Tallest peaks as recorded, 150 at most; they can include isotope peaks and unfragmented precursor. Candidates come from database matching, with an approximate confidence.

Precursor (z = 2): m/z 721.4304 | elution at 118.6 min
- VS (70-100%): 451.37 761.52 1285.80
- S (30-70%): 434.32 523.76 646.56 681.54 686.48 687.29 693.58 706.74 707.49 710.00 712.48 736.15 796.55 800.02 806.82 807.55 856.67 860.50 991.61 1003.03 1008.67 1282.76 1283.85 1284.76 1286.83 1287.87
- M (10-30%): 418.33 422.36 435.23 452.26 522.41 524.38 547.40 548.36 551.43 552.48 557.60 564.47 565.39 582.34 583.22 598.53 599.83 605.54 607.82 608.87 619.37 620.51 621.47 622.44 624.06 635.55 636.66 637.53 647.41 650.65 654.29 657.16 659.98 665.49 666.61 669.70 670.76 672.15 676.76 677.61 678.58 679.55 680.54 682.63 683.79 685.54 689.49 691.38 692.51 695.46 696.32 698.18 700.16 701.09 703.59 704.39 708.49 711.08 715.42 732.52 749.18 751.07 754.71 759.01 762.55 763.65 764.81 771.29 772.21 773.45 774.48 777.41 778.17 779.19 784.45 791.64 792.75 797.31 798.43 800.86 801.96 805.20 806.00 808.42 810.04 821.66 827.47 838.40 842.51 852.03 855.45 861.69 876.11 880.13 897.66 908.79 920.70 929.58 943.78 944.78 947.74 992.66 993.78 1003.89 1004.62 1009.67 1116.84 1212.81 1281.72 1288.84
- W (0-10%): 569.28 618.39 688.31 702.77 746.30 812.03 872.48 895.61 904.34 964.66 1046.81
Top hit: [+304.2071]-ELVDVMK[+304.2071] (prob. 95%)
Modifications: a TMTpro tag on the N-terminus and a TMTpro tag on K7 | Calculated monoisotopic mass: 1440.8507 Da | Precursor error: -3.1 ppm | Backbone bonds with an ion: 6 of 6 | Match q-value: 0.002 | Species: Homo sapiens | Residues the ladder does not order: none
Assigned peaks: 434.32 b1, 451.37 y1, 452.26 y1 isotope, 547.40 b2, 565.39 y2-NH3, 582.34 y2, 618.39 a3, 646.56 b3, 647.41 b3 isotope, 681.54 y3, 682.63 y3 isotope, 712.48 parent-H2O++, 761.52 b4, 762.55 b4 isotope, 796.55 y4, 860.50 b5, 861.69 b5 isotope, 895.61 y5, 991.61 b6, 992.66 b6 isotope, 1008.67 y6, 1009.67 y6 isotope

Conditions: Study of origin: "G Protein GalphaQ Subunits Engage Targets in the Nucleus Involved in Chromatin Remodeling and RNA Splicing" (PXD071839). The sample under study is from Homo sapiens. Proteins were proteolysed with trypsin. Measured on Orbitrap Fusion (CID). Fragment tolerance: 0.5 m/z.